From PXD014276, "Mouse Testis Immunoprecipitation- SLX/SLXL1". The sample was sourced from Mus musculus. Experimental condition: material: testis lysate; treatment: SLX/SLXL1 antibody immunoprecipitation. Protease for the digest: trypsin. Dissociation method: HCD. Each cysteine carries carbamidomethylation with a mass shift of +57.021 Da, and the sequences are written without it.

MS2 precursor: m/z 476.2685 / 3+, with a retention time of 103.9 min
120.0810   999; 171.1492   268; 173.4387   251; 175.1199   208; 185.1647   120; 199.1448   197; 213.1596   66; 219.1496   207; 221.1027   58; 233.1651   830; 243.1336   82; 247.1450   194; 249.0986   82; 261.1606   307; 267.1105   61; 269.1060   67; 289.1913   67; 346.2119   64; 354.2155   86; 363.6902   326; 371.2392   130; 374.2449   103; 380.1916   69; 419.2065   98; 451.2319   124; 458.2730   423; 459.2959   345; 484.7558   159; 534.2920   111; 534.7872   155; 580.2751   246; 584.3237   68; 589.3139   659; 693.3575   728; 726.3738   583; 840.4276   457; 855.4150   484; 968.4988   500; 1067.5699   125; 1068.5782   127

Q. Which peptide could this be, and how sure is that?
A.
#1 LFVVLEHMSPVR [0.99]

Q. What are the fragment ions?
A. 175.1199 (y1+); 371.2392 (y3+); 458.2730 (y4+); 589.3139 (y5+); 726.3738 (y6+); 363.6902 (y6++); 855.4150 (y7+); 968.4988 (y8+); 484.7558 (y8++); 1067.5699 (y9+); 534.2920 (y9++); 261.1606 (b2+); 459.2959 (b4+); 354.2155 (y3-NH3+); 419.2065 (y7-H2O++); 233.1651 (a2+); 171.1492 (internal VV-CO); 185.1647 (internal VL-CO); 199.1448 (internal VV); 213.1596 (internal VL); 219.1496 (internal FV-CO); 243.1336 (internal LE); 247.1450 (internal FV); 249.0986 (internal EH-H2O); 267.1105 (internal EH); 269.1060 (internal HM); 346.2119 (internal FVV); 380.1916 (internal LEH); 120.0810 (F immonium); 1068.5782 (y9+ isotope)

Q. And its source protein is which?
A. WD repeat-containing protein WRAP73 (Wrap73, Q9JM98), residues 366 to 377.

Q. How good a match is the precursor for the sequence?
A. The mass error is +2.4 ppm, as the calculated m/z is 476.2674.

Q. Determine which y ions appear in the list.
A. y1, y3, y4, y5, y6, y7, y8 and y9.